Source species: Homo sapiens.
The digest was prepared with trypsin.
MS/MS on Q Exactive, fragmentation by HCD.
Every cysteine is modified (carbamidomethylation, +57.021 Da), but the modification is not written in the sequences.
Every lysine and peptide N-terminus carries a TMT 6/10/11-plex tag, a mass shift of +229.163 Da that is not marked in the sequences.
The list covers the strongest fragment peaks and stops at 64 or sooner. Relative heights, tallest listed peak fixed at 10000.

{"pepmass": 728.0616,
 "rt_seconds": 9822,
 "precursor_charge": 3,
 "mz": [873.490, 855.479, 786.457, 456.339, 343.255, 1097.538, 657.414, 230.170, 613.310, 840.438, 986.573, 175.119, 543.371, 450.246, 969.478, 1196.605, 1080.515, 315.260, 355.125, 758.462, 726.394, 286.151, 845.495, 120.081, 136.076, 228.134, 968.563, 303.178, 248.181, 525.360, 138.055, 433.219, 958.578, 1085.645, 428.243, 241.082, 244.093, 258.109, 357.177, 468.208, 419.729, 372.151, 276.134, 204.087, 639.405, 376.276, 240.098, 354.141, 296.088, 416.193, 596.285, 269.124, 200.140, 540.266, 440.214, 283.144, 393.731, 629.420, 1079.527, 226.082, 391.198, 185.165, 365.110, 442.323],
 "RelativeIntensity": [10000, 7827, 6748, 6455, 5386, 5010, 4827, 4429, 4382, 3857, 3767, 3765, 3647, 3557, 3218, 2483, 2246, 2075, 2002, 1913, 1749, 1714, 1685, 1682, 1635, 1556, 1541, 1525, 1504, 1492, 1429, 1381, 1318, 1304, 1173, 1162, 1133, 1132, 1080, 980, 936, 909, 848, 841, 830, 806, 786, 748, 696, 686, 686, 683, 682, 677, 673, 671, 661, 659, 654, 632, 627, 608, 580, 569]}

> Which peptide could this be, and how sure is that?
1) ILSNESLVQENLYFQR | 99%

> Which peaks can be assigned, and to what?
Imm-F 120.081 | Imm-Y 136.076 | y1 175.119 | internal VQ-CO 200.140 | internal NE-H2O 226.082 | internal VQ 228.134 | tag ion 230.170 | internal QE-H2O 240.098 | internal NE 244.093 | internal QE 258.109 | internal FQ 276.134 | y2-NH3 286.151 | y2 303.178 | a1 315.260 | b1 343.255 | internal QEN-H2O 354.141 | internal VQE 357.177 | internal QEN 372.151 | internal NLY 391.198 | y3-NH3 433.219 | y3 450.246 | b2 456.339 | b3-H2O 525.360 | y8-H2O++ 540.266 | b3 543.371 | y4-NH3 596.285 | y4 613.310 | a4 629.420 | b4-H2O 639.405 | b4 657.414 | y5 726.394 | a5 758.462 | b5 786.457 | y6 840.438 | a6 845.495 | b6-H2O 855.479 | b6 873.490 | a7 958.578 | b7-H2O 968.563 | y7 969.478 | b7 986.573 | y8-H2O 1079.527 | y8-NH3 1080.515 | b8 1085.645 | y8 1097.538 | y9 1196.605

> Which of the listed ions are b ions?
b1, b2, b3, b4, b5, b6, b7 and b8.

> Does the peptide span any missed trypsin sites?
No missed sites.